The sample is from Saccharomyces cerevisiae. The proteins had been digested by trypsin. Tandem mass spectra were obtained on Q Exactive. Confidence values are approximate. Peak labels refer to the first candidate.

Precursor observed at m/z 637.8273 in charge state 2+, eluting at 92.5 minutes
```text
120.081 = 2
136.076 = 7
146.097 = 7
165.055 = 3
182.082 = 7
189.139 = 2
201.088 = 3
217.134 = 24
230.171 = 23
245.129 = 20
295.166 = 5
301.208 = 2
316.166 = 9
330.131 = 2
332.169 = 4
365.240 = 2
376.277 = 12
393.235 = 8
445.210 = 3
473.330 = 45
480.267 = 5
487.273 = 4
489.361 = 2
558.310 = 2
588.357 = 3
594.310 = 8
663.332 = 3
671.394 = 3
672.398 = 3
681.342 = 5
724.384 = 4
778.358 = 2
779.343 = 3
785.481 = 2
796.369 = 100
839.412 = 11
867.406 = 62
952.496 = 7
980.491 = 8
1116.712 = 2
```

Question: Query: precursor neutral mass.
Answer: Using (m/z − 1.00728) × 2, the mass is 1273.640 Da.

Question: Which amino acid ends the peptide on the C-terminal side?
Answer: Tyrosine, Y.

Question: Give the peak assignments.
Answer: y1 +Y (182.082) | y2 +I (295.166) | b1 +[TMT6plex]-Y (393.235) | b2 +S (480.267) | b3 +N (594.310) | b4 +S (681.342) | b5 +D (796.369) | b6 +A (867.406) | b7 +I (980.491) | b4-H2O (663.332) | b5-H2O (778.358) | b5-NH3 (779.343) | a1 (365.240) | a6 (839.412) | a7 (952.496) | Imm-Y (136.076) | whole tag (230.171)

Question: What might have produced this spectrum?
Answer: [TMT6plex]-YSNSDAIIY
Est. probability: 0.99

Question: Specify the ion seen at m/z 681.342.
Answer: The peak at m/z 681.342 is assigned to b4, which represents the first 4 residues (YSNS), charge 1+.

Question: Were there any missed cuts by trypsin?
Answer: No missed sites.

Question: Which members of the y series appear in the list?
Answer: y1 and y2.

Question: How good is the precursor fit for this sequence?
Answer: Computed m/z 637.8269, giving +0.6 ppm error.